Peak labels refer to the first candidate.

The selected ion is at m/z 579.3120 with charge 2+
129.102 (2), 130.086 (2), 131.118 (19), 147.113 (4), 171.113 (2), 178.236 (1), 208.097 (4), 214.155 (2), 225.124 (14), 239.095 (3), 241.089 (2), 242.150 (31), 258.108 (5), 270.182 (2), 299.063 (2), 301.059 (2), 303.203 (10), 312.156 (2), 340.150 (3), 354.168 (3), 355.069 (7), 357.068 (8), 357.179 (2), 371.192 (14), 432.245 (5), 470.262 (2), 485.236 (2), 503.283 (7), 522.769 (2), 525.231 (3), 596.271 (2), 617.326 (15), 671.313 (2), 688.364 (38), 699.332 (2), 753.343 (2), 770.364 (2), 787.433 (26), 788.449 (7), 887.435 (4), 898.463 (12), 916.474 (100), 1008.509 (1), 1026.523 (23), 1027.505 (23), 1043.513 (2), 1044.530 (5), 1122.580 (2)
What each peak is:
y1+ +K	147.11
y3+ +GV	303.20
y4+ +E	432.25
y5+ +A	503.28
y6+ +N	617.33
y7+ +A	688.36
y8+ +V	787.43
y9+ +E	916.47
y10+ +Q	1044.53
y10++	522.77
b2+ +LQ	242.15
b3+ +E	371.19
b4+ +V	470.26
y1-H2O+	129.10
y1-NH3+	130.09
y9-H2O+	898.46
y10-H2O+	1026.52
y10-NH3+	1027.51
b2-NH3+	225.12
b3-NH3+	354.17
a2+	214.16
int. VA	171.11
int. QE	258.11
int. QEV	357.18
ID: LQEVANAEGVK (confidence 0.99)
Mods: none; Theoretical neutral mass: 1156.6088 Da; Precursor mass error: +0.6 ppm; Explained intensity: 81%; Bonds covered: 9 of 10; From protein: Activator 1 subunit 5 (LOC113498508, A0A7E5W1E2); Precursor neutral mass: 1156.609 Da; Residues the ladder does not order: G9-V10

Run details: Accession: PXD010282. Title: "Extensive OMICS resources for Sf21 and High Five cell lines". Species listed for the study: Spodoptera frugiperda and Trichoplusia ni. Recorded for this sample: strain: High Five; material: cells; extract: tryptic peptides, high pH reversed-phase prefractionated; method: MaxQuant Andromeda peak list, HCD FTMS. Digestion was done with trypsin. These are deconvoluted peaks, so an ion of higher charge, the precursor included, can appear at its 1+ m/z.